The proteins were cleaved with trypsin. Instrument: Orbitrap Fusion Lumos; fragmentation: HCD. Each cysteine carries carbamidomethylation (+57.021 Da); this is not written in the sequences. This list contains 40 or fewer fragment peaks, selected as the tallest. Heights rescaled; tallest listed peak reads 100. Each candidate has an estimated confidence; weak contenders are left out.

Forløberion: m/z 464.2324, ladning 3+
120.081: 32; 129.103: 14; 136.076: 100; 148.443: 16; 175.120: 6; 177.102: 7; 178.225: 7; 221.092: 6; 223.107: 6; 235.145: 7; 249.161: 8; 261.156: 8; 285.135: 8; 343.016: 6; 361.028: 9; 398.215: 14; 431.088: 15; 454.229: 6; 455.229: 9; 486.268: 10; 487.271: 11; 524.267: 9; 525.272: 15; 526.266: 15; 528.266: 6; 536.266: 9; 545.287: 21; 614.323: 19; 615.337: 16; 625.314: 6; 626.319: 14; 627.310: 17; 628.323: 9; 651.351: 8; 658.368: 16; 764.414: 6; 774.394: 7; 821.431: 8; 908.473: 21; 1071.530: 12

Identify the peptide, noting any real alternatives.
1. YGVYSYIFHNK, high, 99%

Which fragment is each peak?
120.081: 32 imm F; 129.103: 14 y1-H2O; 136.076: 100 imm Y; 148.443: 16 unknown; 175.120: 6 unknown; 177.102: 7 unknown; 178.225: 7 unknown; 221.092: 6 b2; 223.107: 6 unknown; 235.145: 7 unknown; 249.161: 8 unknown; 261.156: 8 y2; 285.135: 8 int(FH); 343.016: 6 unknown; 361.028: 9 unknown; 398.215: 14 y3; 431.088: 15 unknown; 454.229: 6 unknown; 455.229: 9 unknown; 486.268: 10 unknown; 487.271: 11 unknown; 524.267: 9 unknown; 525.272: 15 unknown; 526.266: 15 unknown; 528.266: 6 unknown; 536.266: 9 y8++; 545.287: 21 y4; 614.323: 19 unknown; 615.337: 16 unknown; 625.314: 6 unknown; 626.319: 14 unknown; 627.310: 17 unknown; 628.323: 9 unknown; 651.351: 8 unknown; 658.368: 16 y5; 764.414: 6 unknown; 774.394: 7 unknown; 821.431: 8 y6; 908.473: 21 y7; 1071.530: 12 y8

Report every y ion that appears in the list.
y2, y3, y4, y5, y6, y7 and y8.

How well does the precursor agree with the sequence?
Calculated m/z 464.2312 implies an error of +2.6 ppm.

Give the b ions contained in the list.
b2.